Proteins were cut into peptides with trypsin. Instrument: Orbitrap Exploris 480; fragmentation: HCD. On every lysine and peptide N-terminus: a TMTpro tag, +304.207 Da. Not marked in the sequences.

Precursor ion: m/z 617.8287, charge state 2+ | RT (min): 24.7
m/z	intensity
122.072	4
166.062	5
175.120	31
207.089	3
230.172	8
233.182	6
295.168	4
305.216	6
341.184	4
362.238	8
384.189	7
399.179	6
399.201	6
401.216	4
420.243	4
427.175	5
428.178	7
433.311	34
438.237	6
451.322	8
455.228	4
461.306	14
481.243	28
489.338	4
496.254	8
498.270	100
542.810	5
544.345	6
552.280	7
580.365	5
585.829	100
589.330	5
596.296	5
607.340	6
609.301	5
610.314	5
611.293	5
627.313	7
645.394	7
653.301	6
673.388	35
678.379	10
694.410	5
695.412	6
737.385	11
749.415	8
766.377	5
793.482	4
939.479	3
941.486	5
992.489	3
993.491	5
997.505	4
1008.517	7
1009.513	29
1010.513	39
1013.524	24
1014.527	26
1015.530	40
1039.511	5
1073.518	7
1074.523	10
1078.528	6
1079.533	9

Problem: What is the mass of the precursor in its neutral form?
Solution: 1233.643 Da, where the mass equals 2 times (m/z − 1.00728).

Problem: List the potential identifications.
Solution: GVM(ox)EPPER
Reliability: secure
Alternatives: none

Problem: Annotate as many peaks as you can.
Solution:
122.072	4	none
166.062	5	none
175.120	31	y1
207.089	3	none
230.172	8	none
233.182	6	none
295.168	4	none
305.216	6	intact tag
341.184	4	none
362.238	8	b1
384.189	7	y3-17
399.179	6	none
399.201	6	none
401.216	4	y3
420.243	4	none
427.175	5	none
428.178	7	none
433.311	34	a2
438.237	6	none
451.322	8	none
455.228	4	none
461.306	14	b2
481.243	28	y4-17
489.338	4	none
496.254	8	none
498.270	100	y4
542.810	5	none
544.345	6	b3-64
552.280	7	none
580.365	5	none
585.829	100	p-64^2+
589.330	5	none
596.296	5	none
607.340	6	none
609.301	5	none
610.314	5	none
611.293	5	none
627.313	7	y5
645.394	7	none
653.301	6	none
673.388	35	b4-64
678.379	10	none
694.410	5	none
695.412	6	none
737.385	11	b4
749.415	8	none
766.377	5	none
793.482	4	none
939.479	3	none
941.486	5	none
992.489	3	none
993.491	5	none
997.505	4	none
1008.517	7	none
1009.513	29	none
1010.513	39	none
1013.524	24	none
1014.527	26	none
1015.530	40	none
1039.511	5	none
1073.518	7	none
1074.523	10	none
1078.528	6	none
1079.533	9	none